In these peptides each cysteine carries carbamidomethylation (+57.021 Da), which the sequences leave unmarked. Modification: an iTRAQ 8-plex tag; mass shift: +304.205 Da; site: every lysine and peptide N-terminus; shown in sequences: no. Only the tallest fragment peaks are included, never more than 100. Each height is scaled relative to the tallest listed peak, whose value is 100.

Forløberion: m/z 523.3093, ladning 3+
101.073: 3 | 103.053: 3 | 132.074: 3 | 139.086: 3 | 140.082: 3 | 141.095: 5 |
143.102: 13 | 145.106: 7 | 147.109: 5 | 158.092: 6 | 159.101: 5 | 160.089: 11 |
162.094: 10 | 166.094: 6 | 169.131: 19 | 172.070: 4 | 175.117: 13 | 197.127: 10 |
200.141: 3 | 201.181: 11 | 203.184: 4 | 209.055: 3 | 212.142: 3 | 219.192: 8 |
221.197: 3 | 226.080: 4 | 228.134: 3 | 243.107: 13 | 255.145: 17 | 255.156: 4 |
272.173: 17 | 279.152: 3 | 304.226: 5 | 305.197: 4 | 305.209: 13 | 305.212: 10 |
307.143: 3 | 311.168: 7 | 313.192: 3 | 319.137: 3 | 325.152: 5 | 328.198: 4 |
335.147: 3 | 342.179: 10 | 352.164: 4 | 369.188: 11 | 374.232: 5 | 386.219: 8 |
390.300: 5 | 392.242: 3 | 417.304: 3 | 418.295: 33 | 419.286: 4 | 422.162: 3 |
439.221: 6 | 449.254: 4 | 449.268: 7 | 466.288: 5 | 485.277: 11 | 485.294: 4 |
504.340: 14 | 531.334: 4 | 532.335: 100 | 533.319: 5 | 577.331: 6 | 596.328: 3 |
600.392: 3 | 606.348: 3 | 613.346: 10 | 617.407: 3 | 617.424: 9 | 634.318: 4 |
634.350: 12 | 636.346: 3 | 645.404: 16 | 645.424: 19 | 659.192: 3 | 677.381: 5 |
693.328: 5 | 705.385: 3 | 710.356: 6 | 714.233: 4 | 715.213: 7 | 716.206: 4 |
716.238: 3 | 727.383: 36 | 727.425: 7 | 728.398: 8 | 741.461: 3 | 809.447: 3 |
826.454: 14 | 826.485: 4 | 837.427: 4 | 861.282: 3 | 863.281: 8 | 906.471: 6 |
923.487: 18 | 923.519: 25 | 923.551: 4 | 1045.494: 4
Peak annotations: y1-NH3 at 158.092, y1 at 175.117, internal PV at 197.127, internal NI-CO at 200.141, internal NI at 228.134, internal NQ at 243.107, y2-NH3 at 255.145, y2 at 272.173, cleaved tag at 305.212, internal VNQ at 342.179, y3-NH3 at 369.188, y3 at 386.219, a1 at 390.300, b1 at 418.295, y4 at 485.277, a2 at 504.340, b2 at 532.335, y5 at 613.346, a3 at 617.424, b3 at 645.424, y6-NH3 at 710.356, y6 at 727.383, y7 at 826.454, y8-NH3 at 906.471, y8 at 923.519
Putative peptide: LNIPVNQVNPR
Confidence in the match: 99%
Modified residues: only the fixed ones
Molecular formula: C62[13C]7H118N21[15N]O19
Theoretical neutral mass: 1566.9149 Da
Bond coverage: 10 of 10
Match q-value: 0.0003
Protein match: Sodium/potassium-transporting ATPase subunit alpha-1 (Atp1a1, Q8VDN2)
Precursor neutral mass: 1566.906 Da

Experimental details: This one is from Mus musculus. Sample conditions: material: cultured fibroblast cells; time: 24 h treatment; medium: DMEM with 10% fetal bovine serum; mixed in run: normal NIH-3T3 and Ras-transformed NIH-3T3 cells treated with vehicle (DMSO), geldanamycin, PU-H71 or pochoxime A. Digest: trypsin. The instrument used was TripleTOF 5600.